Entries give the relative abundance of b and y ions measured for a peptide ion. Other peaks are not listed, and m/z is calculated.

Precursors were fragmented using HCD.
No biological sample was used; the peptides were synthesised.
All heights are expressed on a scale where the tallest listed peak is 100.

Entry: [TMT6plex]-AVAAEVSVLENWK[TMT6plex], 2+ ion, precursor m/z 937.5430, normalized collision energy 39
301.207 100 b1
376.276 66 y1
400.276 83 b2
471.313 70 b3
542.350 44 b4
562.355 41 y2
671.393 96 b5
676.398 44 y3
770.461 41 b6
805.441 28 y4
857.493 43 b7
918.525 31 y5
956.561 11 b8
1017.593 10 y6
1069.646 15 b9
1104.625 31 y7
1198.688 14 b10
1203.693 12 y8
1312.731 8 b11
1332.736 11 y9
1403.773 10 y10
1474.810 11 y11
1573.879 7 y12

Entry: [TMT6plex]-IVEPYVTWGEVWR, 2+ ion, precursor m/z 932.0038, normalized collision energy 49
175.119 48 y1
343.254 100 b1
361.198 12 y2
442.323 42 b2
460.267 9 y3
571.365 48 b3
589.309 2 y4
646.331 4 y5
668.418 11 b4
831.481 16 b5
832.410 4 y6
930.550 3 b6
933.458 3 y7
1031.597 1 b7
1032.526 1 y8
1195.589 1 y9
1292.642 4 y10

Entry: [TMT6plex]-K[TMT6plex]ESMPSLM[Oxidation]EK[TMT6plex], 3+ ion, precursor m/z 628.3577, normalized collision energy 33
358.739 23 b2^2+
376.276 31 y1
402.255 46 b3^2+
467.775 100 b4^2+
475.265 38 y6^2+
505.318 23 y2
516.302 15 b5^2+
559.818 46 b6^2+
616.360 38 b7^2+
652.354 15 y3
934.543 15 b4
949.523 15 y6

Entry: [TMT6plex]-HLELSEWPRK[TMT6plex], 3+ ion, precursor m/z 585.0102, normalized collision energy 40
184.118 5 b1^2+
266.692 5 y2^2+
305.182 19 b3^2+
315.218 15 y3^2+
361.724 10 b4^2+
367.229 69 b1
376.276 100 y1
405.240 9 b5^2+
408.258 64 y4^2+
480.313 24 b2
572.837 23 y7^2+
609.356 56 b3
629.430 19 y3
637.359 13 y8^2+
689.377 8 b9^2+
693.901 39 y9^2+
722.440 34 b4
809.472 21 b5
815.509 18 y4
938.514 41 b6
944.552 8 y5
1031.583 27 y6
1144.668 16 y7
1273.710 20 y8
1386.794 26 y9

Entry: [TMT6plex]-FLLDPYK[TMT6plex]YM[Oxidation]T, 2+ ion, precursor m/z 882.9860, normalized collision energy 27
377.239 11 b1
490.323 13 b2
603.407 14 b3
668.407 12 b7^2+
718.434 100 b4
749.939 13 b8^2+
787.422 2 y4
823.457 15 b9^2+
978.550 2 b6
1047.538 53 y6
1162.565 7 y7
1275.649 5 y8
1388.733 5 y9

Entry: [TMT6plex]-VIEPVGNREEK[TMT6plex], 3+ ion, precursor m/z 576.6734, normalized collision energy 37
329.239 39 b1
376.276 29 y1
395.735 3 y4^2+
442.323 22 b2
452.756 3 y5^2+
481.267 6 y6^2+
505.318 22 y2
530.801 2 y7^2+
547.830 10 b8^2+
571.365 89 b3
579.327 100 y8^2+
612.351 5 b9^2+
634.361 27 y3
643.849 13 y9^2+
668.418 6 b4
676.872 9 b10^2+
700.391 54 y10^2+
767.486 16 b5
824.508 7 b6
938.551 3 b7
1157.648 12 y8
1286.690 3 y9
1399.774 3 y10

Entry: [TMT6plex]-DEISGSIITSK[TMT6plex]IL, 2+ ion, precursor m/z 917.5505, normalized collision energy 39
345.197 65 b1
474.240 100 b2
587.324 31 b3
602.444 12 y3
674.356 17 b4
689.476 16 y4
731.377 15 b5
790.524 17 y5
795.461 21 b11^2+
818.409 41 b6
852.003 6 b12^2+
903.608 10 y6
931.493 25 b7
1016.692 2 y7
1044.578 18 b8
1103.724 2 y8
1145.625 6 b9
1160.745 4 y9
1232.657 3 b10
1247.777 9 y10
1360.861 3 y11
1489.904 1 y12

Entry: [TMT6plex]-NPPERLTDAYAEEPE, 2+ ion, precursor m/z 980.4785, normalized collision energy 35
148.060 9 y1
245.113 100 y2
344.213 63 b1
374.156 1 y3
441.266 4 b2
519.301 1 b7^2+
576.814 38 b8^2+
612.333 6 b9^2+
667.361 4 b4
693.864 10 b10^2+
729.383 10 b11^2+
793.904 24 b12^2+
823.462 1 b5
858.426 19 b13^2+
906.952 1 b14^2+
1152.621 7 b8
1223.658 1 b9
1586.801 1 b12
1616.744 1 y14

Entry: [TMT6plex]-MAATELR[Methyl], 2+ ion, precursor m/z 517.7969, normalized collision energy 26
189.135 27 y1
302.219 100 y2
361.211 9 b1
432.248 6 b2
503.285 6 b3
603.346 3 y5
604.333 7 b4
674.383 9 y6
733.375 85 b5
846.459 16 b6

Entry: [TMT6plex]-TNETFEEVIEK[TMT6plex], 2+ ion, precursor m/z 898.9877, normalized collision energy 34
331.218 38 b1
376.276 100 y1
445.261 26 b2
505.318 70 y2
574.303 56 b3
618.402 58 y3
675.351 43 b4
717.471 41 y4
822.419 28 b5
846.513 35 y5
951.462 41 b6
975.556 26 y6
1080.505 65 b7
1122.624 25 y7
1179.573 56 b8
1223.672 28 y8
1292.657 30 b9
1352.715 9 y9
1421.700 27 b10
1466.758 14 y10

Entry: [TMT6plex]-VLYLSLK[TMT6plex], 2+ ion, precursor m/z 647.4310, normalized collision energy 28
329.239 93 b1
376.276 44 y1
442.323 65 b2
489.360 21 y2
576.392 67 y3
605.386 58 b3
689.476 51 y4
718.470 43 b4
805.502 25 b5
852.539 70 y5
918.586 13 b6
965.623 100 y6

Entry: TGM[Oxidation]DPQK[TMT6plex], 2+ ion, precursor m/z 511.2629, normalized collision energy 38
159.076 6 b2
306.112 9 b3
358.711 3 y4^2+
376.276 30 y1
421.139 14 b4
504.334 17 y2
601.387 100 y3
716.414 17 y4